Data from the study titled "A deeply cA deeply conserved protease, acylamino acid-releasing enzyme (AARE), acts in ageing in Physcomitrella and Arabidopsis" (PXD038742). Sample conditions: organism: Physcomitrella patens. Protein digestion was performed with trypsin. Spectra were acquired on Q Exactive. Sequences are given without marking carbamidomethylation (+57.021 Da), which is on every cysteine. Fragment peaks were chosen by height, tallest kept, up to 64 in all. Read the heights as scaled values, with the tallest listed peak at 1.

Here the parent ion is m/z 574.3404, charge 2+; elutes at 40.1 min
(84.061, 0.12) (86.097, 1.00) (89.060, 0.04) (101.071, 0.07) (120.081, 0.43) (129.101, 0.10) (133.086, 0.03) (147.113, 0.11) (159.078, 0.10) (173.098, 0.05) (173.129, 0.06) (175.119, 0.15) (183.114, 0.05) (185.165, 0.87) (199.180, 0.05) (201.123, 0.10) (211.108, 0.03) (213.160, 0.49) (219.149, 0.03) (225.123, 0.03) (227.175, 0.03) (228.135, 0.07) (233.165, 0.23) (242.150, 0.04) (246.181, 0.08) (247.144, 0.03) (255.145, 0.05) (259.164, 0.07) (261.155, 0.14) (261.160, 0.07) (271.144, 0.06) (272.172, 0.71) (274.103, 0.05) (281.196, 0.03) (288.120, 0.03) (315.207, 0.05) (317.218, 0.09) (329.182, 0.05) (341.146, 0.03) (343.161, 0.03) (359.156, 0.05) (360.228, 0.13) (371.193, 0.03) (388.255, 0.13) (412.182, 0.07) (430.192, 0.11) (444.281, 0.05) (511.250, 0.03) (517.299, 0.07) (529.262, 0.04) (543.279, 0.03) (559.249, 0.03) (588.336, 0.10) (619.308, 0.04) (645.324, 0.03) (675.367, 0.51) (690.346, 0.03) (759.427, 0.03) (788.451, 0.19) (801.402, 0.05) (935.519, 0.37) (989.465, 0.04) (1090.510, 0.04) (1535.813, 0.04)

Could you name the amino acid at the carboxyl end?
Lysine, symbol K.

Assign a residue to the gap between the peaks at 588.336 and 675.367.
The distance between the peaks is 87.031, which fits the residue mass of serine (S), 87.032.

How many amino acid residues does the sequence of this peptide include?
The peptide has 11 residues.

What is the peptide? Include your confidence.
LVFLSAEAAVK
Probability correct: 99%

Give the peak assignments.
147.11 -> y1, 246.18 -> y2, 317.22 -> y3, 388.26 -> y4, 517.30 -> y5, 588.34 -> y6, 675.37 -> y7, 788.45 -> y8, 935.52 -> y9, 213.16 -> b2, 360.23 -> b3, 129.10 -> y1-H2O, 329.18 -> y7-H2O++, 185.17 -> a2, 159.08 -> internal-SA, 173.13 -> internal-LS-CO, 183.11 -> internal-LS-H2O, 201.12 -> internal-LS, 219.15 -> internal-VF-CO, 233.17 -> internal-FL-CO, 242.15 -> internal-AAV, 247.14 -> internal-VF, 261.16 -> internal-FL, 288.12 -> internal-SAE, 343.16 -> internal-AEAA, 359.16 -> internal-SAEA, 371.19 -> internal-EAAV, 86.10 -> immonium L/I, 120.08 -> immonium F